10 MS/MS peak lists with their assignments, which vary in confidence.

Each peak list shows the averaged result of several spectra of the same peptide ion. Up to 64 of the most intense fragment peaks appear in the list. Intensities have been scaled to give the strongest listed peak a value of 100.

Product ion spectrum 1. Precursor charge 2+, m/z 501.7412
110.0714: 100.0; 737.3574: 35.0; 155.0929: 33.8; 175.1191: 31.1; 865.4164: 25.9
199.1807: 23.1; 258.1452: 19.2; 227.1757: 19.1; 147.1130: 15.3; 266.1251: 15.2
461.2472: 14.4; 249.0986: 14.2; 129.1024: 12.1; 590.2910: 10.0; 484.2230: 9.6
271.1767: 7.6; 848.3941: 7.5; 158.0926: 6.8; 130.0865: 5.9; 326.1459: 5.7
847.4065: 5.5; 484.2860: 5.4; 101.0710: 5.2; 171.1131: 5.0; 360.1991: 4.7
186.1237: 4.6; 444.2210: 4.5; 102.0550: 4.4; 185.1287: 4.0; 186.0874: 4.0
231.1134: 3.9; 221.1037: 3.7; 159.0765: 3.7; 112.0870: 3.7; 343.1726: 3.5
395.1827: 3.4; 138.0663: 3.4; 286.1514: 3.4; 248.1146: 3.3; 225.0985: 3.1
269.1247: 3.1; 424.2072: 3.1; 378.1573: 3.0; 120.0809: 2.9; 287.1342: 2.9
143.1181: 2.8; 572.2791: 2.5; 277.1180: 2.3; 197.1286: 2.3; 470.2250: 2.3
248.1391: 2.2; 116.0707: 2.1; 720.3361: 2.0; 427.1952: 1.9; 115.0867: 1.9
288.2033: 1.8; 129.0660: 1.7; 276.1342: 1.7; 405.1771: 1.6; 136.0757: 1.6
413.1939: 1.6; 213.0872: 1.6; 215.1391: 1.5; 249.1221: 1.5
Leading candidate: HQFETGQR
ID confidence: confident
Ion assignments:
110.0714 immonium H
737.3574 y6
175.1191 y1
865.4164 y7
266.1251 b2
461.2472 y4
249.0986 b2-NH3
590.2910 y5
848.3941 y7-NH3
158.0926 y1-NH3
847.4065 y7-H2O
101.0710 immonium Q
360.1991 y3
444.2210 y4-NH3
102.0550 immonium E
186.0874 internal GQ
159.0765 internal TG
112.0870 immonium R-NH3
343.1726 y3-NH3
395.1827 b3-H2O
286.1514 y2-NH3
248.1146 b2-H2O
424.2072 y7-H2O²⁺
120.0809 immonium F
287.1342 y5-NH3²⁺
572.2791 y5-H2O
277.1180 internal FE
248.1391 internal QF-CO
720.3361 y6-NH3
276.1342 internal QF
405.1771 internal QFE
413.1939 b3
249.1221 internal FE-CO

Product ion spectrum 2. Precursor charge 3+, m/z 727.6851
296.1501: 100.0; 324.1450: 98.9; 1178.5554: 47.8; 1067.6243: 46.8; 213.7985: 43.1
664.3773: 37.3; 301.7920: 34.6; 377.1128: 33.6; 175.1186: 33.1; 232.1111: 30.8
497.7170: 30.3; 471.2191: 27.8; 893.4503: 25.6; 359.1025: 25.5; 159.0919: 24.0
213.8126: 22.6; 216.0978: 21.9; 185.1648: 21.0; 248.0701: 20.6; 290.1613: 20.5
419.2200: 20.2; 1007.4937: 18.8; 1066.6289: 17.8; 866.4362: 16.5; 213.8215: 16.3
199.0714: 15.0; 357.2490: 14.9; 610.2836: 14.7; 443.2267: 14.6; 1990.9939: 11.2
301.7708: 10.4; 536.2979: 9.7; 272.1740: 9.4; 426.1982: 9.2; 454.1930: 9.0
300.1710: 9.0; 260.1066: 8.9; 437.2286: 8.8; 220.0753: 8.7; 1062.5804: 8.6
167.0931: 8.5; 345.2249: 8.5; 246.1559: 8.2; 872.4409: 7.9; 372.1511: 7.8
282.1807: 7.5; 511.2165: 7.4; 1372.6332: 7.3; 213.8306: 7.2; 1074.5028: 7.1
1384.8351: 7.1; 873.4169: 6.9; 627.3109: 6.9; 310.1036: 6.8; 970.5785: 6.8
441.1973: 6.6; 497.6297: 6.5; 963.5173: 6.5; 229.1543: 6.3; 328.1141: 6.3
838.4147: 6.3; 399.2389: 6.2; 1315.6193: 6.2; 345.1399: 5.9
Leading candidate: HWLVLC(+57.02)GHGNNGGDGYVVAR
ID confidence: confident
Ion assignments:
296.1501 a2
324.1450 b2
1178.5554 y12
664.3773 y6
175.1186 y1
893.4503 y9
159.0919 immonium W
419.2200 b3-H2O
1007.4937 y10
866.4362 b7
536.2979 b4
272.1740 internal WL-CO
300.1710 internal WL
437.2286 b3
345.2249 y3
246.1559 y2
1372.6332 y14
399.2389 internal WLV
1315.6193 y13

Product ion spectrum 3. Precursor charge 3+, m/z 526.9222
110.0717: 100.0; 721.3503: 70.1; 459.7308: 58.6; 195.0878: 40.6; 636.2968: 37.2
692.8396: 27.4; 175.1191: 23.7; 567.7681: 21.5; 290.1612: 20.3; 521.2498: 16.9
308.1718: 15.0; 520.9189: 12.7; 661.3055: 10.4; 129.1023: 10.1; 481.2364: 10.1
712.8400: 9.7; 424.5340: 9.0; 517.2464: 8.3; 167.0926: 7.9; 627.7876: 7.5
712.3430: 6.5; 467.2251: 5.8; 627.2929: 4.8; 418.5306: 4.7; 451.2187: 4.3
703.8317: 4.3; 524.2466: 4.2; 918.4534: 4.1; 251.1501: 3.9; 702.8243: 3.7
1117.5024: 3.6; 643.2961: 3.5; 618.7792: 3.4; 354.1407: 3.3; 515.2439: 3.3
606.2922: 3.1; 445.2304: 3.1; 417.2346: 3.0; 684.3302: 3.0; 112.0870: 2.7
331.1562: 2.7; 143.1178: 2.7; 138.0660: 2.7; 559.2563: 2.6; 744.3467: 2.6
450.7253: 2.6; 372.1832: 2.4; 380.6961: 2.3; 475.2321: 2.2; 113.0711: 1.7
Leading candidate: HGLHTDASHRYER
ID confidence: confident
Ion assignments:
110.0717 immonium H
721.3503 y12²⁺
459.7308 y7²⁺
195.0878 b2
636.2968 y10²⁺
692.8396 y11²⁺
175.1191 y1
567.7681 y9²⁺
290.1612 b3-H2O
521.2498 parent-NH3³⁺
308.1718 b3
520.9189 parent-H2O³⁺
661.3055 b6
481.2364 y12³⁺
712.8400 y12-NH3²⁺
424.5340 y10³⁺
517.2464 y8²⁺
167.0926 a2
627.7876 y10-NH3²⁺
712.3430 y12-H2O²⁺
467.2251 y3
627.2929 y10-H2O²⁺
451.2187 y7-NH3²⁺
918.4534 y7
251.1501 internal LH
702.8243 b12²⁺
1117.5024 y9-NH3
643.2961 b6-H2O
354.1407 internal HTD
445.2304 b4
417.2346 a4
684.3302 y11-NH3²⁺
112.0870 immonium R-NH3
331.1562 b6²⁺
559.2563 y9-NH3²⁺
450.7253 y7-H2O²⁺
372.1832 y5-NH3²⁺
380.6961 y5²⁺

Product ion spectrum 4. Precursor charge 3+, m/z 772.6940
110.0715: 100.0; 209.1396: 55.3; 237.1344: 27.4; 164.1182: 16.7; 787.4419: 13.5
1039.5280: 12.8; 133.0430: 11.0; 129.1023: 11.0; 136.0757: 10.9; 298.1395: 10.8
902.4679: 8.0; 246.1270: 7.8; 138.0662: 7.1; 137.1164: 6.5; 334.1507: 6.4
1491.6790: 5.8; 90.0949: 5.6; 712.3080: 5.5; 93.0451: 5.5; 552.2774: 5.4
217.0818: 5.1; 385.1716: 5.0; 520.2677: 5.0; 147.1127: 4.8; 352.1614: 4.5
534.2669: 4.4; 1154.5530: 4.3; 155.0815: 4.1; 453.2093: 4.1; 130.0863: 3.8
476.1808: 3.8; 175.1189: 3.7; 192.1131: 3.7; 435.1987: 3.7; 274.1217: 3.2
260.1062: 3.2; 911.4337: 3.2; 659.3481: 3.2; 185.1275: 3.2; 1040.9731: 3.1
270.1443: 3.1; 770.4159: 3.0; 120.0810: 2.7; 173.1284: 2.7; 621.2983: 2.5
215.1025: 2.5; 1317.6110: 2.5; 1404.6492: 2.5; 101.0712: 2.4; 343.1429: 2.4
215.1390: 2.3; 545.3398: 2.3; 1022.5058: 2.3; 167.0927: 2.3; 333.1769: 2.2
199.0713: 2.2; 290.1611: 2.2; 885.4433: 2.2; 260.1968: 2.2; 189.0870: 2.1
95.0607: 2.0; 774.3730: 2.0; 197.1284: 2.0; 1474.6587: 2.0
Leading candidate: HVDTVC(+57.02)ISSYDHDNQRELK
ID confidence: confident
Ion assignments:
110.0715 immonium H
209.1396 a2
237.1344 b2
787.4419 y6
1039.5280 y8
133.0430 immonium C(cam)
129.1023 y1-H2O
136.0757 immonium Y
902.4679 y7
246.1270 internal C(+57.02)I-CO
334.1507 b3-H2O
1491.6790 y12
712.3080 b6
552.2774 b5
217.0818 internal DT
520.2677 y8²⁺
147.1127 y1
352.1614 b3
534.2669 b5-H2O
1154.5530 y9
453.2093 b4
130.0863 y1-NH3
476.1808 internal DTVC(+57.02)
435.1987 b4-H2O
274.1217 internal C(+57.02)I
260.1062 internal VC(+57.02)
770.4159 y6-NH3
215.1025 internal VD
1317.6110 y10
1404.6492 y11
101.0712 immonium Q
545.3398 y4
1022.5058 y8-NH3
199.0713 internal DT-H2O
885.4433 y7-NH3
260.1968 y2
189.0870 internal DT-CO
1474.6587 y12-NH3

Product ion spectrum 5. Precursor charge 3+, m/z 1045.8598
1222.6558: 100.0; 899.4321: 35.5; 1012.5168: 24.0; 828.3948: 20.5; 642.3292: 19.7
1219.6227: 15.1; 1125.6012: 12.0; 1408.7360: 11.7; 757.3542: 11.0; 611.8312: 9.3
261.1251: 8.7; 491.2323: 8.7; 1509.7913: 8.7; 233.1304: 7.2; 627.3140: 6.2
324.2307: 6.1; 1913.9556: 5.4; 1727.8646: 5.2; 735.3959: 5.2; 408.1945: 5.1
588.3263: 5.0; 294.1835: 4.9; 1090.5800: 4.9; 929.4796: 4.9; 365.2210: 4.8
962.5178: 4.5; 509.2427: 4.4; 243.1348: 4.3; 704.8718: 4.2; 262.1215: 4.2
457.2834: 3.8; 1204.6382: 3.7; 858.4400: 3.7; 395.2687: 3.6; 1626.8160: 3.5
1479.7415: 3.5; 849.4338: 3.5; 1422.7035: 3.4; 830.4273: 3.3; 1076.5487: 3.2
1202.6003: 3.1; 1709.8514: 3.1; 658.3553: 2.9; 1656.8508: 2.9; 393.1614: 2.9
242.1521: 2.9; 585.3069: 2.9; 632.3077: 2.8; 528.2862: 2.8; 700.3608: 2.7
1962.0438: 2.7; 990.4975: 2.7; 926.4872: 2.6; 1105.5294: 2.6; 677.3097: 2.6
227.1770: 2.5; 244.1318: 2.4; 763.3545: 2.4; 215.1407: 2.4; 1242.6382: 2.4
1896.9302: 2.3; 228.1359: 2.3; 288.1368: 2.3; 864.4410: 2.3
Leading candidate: GKSALMFNLQEPYFTWPLIAADGGYAFK
ID confidence: confident
Ion assignments:
1222.6558 y12
899.4321 y9
1012.5168 y10
828.3948 y8
642.3292 y6
1219.6227 b11
1125.6012 y11
1408.7360 y13
757.3542 y7
611.8312 y12²⁺
261.1251 internal PY
1509.7913 y14
233.1304 internal PY-CO
324.2307 internal PLI
1913.9556 b16
1727.8646 b15
735.3959 b7
408.1945 internal PYF
588.3263 b6
294.1835 y2
1090.5800 b10
365.2210 y3
962.5178 b9
509.2427 internal PYFT
704.8718 y13²⁺
262.1215 internal FN
457.2834 b5
1204.6382 y12-H2O
395.2687 internal PLIA
1626.8160 b14
1479.7415 b13
849.4338 b8
1202.6003 b11-NH3
1709.8514 b15-H2O
1656.8508 y15
393.1614 internal MFN
242.1521 internal LQ
585.3069 y5
528.2862 y4
227.1770 internal LI
228.1359 internal NL
288.1368 internal TW
864.4410 b15²⁺

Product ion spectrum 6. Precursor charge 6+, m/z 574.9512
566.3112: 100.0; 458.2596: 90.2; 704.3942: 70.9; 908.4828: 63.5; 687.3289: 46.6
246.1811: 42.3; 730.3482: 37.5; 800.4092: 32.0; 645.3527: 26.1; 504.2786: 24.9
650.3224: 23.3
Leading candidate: HAKPEEQAPIYSHIHFTSDLDEVLNDPDVK
ID confidence: possible
Ion assignments:
458.2596 y4
687.3289 y6
246.1811 y2
730.3482 b19³⁺
800.4092 y7

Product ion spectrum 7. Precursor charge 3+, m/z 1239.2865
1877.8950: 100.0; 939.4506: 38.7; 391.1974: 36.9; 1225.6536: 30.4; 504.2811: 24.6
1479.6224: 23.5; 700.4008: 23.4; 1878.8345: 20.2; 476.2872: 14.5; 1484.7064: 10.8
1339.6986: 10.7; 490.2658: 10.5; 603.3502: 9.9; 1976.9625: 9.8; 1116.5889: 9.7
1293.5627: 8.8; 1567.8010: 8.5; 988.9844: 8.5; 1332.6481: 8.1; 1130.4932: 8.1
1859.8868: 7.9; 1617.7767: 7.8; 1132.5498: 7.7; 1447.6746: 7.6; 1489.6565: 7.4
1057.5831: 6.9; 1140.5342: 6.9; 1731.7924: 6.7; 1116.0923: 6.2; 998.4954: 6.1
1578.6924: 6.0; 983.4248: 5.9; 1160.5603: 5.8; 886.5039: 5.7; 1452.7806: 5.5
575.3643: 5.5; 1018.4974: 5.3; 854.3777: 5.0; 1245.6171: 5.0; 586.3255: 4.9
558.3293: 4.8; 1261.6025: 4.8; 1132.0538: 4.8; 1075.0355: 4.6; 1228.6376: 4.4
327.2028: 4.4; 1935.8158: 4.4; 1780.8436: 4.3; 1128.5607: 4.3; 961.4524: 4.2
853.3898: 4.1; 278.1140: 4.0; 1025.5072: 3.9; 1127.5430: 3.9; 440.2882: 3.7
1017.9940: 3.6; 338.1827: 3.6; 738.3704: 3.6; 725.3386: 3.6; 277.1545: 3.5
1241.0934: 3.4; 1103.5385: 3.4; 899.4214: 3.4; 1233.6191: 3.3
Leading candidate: GVSFEIEHVEKDN(+0.98)PPQDLIDLNPNQSVPTLVDR
ID confidence: probable
Ion assignments:
391.1974 b4
1225.6536 y11
700.4008 y6
1339.6986 y12
603.3502 y5
1116.5889 y20²⁺+i
1567.8010 y14
1132.5498 b20²⁺
1116.0923 y20²⁺
998.4954 b9
886.5039 y8
1452.7806 y13
1018.4974 b18²⁺
586.3255 y5-NH3
1075.0355 b19²⁺
1128.5607 b10+i
1127.5430 b10
899.4214 b8
1233.6191 parent-NH3³⁺

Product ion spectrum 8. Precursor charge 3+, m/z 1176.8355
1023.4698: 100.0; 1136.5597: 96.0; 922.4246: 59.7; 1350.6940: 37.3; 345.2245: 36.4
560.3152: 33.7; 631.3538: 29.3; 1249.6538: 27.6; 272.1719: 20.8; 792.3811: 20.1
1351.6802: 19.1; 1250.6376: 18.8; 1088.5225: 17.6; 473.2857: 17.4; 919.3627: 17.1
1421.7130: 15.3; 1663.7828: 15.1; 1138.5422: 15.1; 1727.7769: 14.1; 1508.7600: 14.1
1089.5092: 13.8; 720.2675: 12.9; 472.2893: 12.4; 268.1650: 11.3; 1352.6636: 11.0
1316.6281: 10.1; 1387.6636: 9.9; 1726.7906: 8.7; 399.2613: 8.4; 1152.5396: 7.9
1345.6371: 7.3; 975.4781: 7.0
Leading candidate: GSMEEWQAMGVM(+15.99)N(+0.98)YEMESATLLTMC(+57.02)ASQGLR
ID confidence: unlikely
Close rivals: GSMEEWQAMGVMN(+0.98)YEM(+15.99)ESATLLTMC(+57.02)ASQGLR [unlikely]; GSMEEWQAM(+15.99)GVMN(+0.98)YEMESATLLTMC(+57.02)ASQGLR [unlikely]
Ion assignments for the leading candidate:
1023.4698 y9
1136.5597 y10
922.4246 y8
1350.6940 y12
345.2245 y3
560.3152 y5
631.3538 y6
1249.6538 y11
1351.6802 y12+i
1250.6376 y11+i
473.2857 y4
919.3627 b8
1421.7130 y13
1508.7600 y14
720.2675 b6
1352.6636 y12+2i
399.2613 internal ATLL

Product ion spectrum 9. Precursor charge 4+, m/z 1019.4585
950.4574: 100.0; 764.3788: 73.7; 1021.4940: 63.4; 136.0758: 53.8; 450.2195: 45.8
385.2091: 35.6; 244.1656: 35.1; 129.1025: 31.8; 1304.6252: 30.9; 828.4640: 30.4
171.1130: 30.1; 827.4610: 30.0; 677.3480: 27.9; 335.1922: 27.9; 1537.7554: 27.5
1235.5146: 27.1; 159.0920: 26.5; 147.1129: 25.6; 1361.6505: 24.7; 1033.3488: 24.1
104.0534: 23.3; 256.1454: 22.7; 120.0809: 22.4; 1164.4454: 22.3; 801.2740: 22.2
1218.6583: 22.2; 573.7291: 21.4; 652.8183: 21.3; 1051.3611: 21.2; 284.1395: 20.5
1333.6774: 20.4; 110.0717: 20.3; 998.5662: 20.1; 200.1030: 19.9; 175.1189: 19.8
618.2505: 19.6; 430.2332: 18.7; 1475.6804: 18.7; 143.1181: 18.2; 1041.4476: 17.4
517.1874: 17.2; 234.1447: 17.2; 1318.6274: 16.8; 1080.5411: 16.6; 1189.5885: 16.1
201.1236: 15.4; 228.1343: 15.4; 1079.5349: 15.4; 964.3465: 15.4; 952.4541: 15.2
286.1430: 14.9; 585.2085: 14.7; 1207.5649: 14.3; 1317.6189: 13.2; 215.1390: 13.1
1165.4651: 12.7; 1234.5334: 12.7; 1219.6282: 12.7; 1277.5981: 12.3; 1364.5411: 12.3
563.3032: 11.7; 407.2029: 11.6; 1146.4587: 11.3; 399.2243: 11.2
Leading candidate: HM(+15.99)NADTDYSIAEAAFNKGETAMTIN(+0.98)GPWAWSNIDTSK
ID confidence: likely
Close rivals: HM(+15.99)NADTDYSIAEAAFN(+0.98)KGETAMTINGPWAWSNIDTSK [unlikely]
Ion assignments for the leading candidate:
950.4574 y8
764.3788 y7
1021.4940 y9
136.0758 immonium Y
450.2195 y4
385.2091 internal IAEA
129.1025 y1-H2O
1304.6252 y11
677.3480 y6
335.1922 y3
159.0920 y3-H2O²⁺
147.1129 y1
1361.6505 y12
104.0534 immonium M
256.1454 internal PW-CO
120.0809 immonium F
573.7291 b10-H2O²⁺
652.8183 y11²⁺
284.1395 internal PW
110.0717 immonium H
618.2505 b11²⁺
1041.4476 b19²⁺
517.1874 b9-H2O²⁺
234.1447 y2
201.1236 internal SI
228.1343 internal NI
964.3465 b8
286.1430 internal IN(+0.98)G
585.2085 b5
1207.5649 y10
215.1390 internal TI
1234.5334 b23-H2O²⁺
1364.5411 b12
563.3032 y5
1146.4587 b10-H2O

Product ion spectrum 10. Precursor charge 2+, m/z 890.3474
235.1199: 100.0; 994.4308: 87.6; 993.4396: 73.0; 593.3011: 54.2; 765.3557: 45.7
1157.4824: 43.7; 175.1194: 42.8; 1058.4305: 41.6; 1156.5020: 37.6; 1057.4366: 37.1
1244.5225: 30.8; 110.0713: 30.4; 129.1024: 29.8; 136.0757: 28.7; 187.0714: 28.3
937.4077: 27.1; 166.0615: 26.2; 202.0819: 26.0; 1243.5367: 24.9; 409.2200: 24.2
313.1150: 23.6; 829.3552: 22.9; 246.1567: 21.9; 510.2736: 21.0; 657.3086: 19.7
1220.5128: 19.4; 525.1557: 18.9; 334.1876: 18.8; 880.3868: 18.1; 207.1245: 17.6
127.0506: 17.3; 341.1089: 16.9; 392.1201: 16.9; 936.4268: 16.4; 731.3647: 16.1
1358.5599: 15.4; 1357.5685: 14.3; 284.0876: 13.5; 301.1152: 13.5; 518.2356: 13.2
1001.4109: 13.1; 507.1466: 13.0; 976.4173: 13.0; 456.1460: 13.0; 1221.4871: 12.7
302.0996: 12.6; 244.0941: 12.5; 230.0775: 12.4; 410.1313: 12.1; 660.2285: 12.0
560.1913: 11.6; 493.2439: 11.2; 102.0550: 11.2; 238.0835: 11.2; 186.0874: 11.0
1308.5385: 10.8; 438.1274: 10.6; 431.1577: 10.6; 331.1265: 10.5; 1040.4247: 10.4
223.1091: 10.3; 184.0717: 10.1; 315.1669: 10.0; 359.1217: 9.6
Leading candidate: GN(+0.98)GENSYGGNGDM(+15.99)TYAR
ID confidence: confident
Ion assignments:
994.4308 y10-CH4SO+i
993.4396 y10-CH4SO
593.3011 y5-CH4SO
765.3557 y7-CH4SO
175.1194 y1
1058.4305 y10+i
1156.5020 y11-CH4SO
1057.4366 y10
1244.5225 y12-CH4SO+i
136.0757 immonium Y
202.0819 a3
1243.5367 y12-CH4SO
409.2200 y3
829.3552 y7
246.1567 y2
510.2736 y4
657.3086 y5
1220.5128 y11
341.1089 b4-H2O
936.4268 y9-CH4SO
1358.5599 y13-CH4SO+i
1357.5685 y13-CH4SO
284.0876 internal N(+0.98)GE-H2O
301.1152 internal GEN
456.1460 b5-NH3
302.0996 internal N(+0.98)GE
230.0775 b3
560.1913 b6
493.2439 y4-NH3
102.0550 immonium E
331.1265 a4
1040.4247 y10-NH3
359.1217 b4

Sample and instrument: Material from Escherichia coli was analysed. Fragmentation | HCD.